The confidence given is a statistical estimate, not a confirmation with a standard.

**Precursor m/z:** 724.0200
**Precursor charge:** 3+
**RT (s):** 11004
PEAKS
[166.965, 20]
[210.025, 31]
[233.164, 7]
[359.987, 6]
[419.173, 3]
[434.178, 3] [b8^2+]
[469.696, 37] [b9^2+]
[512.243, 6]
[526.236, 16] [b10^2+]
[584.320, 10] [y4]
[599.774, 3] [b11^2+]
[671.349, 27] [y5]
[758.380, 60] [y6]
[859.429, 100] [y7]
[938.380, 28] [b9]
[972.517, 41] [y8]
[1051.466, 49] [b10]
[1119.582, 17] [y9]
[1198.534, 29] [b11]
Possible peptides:
- SPEAEHSEALFLTSSYVFR [85%]
- TPEGEHSEALFLTSSYVFR [5%]
The evidence is split between these peptides.
Mods: none
Formula: C98H144N24O32
Monoisotopic mass: 2169.0378 Da
Precursor error: +0.1 ppm

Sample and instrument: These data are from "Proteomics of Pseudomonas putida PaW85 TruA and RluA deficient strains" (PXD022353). Biological source: Pseudomonas putida KT2440. Proteolytic enzyme: trypsin. Mass spectrometer used: LTQ Orbitrap XL.